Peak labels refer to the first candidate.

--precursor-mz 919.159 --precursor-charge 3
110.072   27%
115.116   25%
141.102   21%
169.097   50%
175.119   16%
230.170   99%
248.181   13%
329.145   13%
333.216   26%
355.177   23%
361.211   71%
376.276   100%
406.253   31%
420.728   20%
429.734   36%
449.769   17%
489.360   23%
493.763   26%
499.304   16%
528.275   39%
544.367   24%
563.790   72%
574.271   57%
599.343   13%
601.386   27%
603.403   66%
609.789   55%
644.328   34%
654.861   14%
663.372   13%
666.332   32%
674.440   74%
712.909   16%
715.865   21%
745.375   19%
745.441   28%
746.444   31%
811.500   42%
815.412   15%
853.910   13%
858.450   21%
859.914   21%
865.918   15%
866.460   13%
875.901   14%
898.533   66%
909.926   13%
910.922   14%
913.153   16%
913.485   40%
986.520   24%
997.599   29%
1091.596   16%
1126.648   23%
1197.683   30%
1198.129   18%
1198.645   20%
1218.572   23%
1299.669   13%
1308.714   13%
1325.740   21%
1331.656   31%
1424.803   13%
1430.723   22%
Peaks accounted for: y(1) (376.276), y(2) (489.360), y(3) (603.403), y(4) (674.440), y(5) (811.500), y(5)^2+ (406.253), y(6) (898.533), y(6)^2+ (449.769), y(7) (997.599), y(7)^2+ (499.304), y(8) (1126.648), y(9) (1197.683), y(9)^2+ (599.343), y(10) (1325.740), y(10)^2+ (663.372), y(11) (1424.803), y(11)^2+ (712.909), y(20)^2+ (1198.129), b(1) (361.211), b(4) (644.328), b(5) (745.375), b(9) (1218.572), b(10) (1331.656), b(11) (1430.723), y(10)-NH3 (1308.714), y(10)-NH3^2+ (654.861), a(1) (333.216), precursor-H2O^3+ (913.153), precursor-NH3^3+ (913.485), internal PA-CO (141.102), internal PA (169.097), internal QAE (329.145), imm H (110.072), intact tag (230.170)
Likeliest peptide: (tmt)-MPADTLQ(deam)C(cam)ALVQAEVSHANIK(tmt) - less likely, 35%

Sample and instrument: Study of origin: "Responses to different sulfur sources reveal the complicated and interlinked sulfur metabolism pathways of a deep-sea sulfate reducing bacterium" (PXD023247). The origin of the sample is Oceanidesulfovibrio marinus. Experimental condition: run type: fraction series; strain: CS1; material: cells. Digestion protease: trypsin. Mass spectrometer: Q Exactive Plus. Fragmentation method: HCD.